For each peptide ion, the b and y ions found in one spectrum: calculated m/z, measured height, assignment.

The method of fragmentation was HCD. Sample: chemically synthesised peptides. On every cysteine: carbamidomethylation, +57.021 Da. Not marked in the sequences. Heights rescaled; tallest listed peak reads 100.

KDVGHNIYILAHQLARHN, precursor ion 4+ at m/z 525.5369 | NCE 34
133.061 100 y1+
269.143 22 b5++
270.120 8 y2+
326.164 76 b6++
369.704 10 y6++
382.706 21 b7++
385.217 4 b10+++
391.560 2 y10+++
400.219 6 b4+
426.221 8 y3+
438.233 34 y7++
454.582 5 b12+++
464.238 12 b8++
473.752 24 y8++
497.258 30 y4+
520.780 16 b9++
530.294 42 y9++
537.278 28 b5+
567.310 9 y14+++
577.322 5 b10++
586.317 13 y15+++
586.836 49 y10++
610.342 49 y5+
612.840 3 b11++
619.339 9 y16+++
651.321 20 b6+
656.362 3 b17+++
657.682 29 y17+++
668.368 83 y11++
681.370 8 b12++
724.910 19 y12++
738.401 43 y6+
764.405 8 b7+
781.931 11 y13++
875.459 18 y7+
878.971 3 y15++
915.510 3 b16++
927.468 3 b8+
946.497 12 y8+
1040.552 3 b9+
1059.581 9 y9+
1224.674 4 b11+

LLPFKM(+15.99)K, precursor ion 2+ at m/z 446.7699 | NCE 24
147.113 8 y1+
227.175 21 b2+
294.148 2 y2+
333.686 100 y5++
390.228 8 y6++
422.243 3 y3+
569.312 3 y4+
666.364 67 y5+
779.448 1 y6+

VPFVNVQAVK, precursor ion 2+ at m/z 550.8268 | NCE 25
147.113 3 y1+
197.128 8 b2+
317.218 1 y3+
344.197 5 b3+
443.265 2 b4+
445.277 1 y4+
452.766 4 y8++
501.293 100 y9++
544.345 1 y5+
557.308 1 b5+
658.388 8 y6+
757.457 7 y7+
855.472 2 b8+
904.525 15 y8+
954.541 1 b9+
1001.578 4 y9+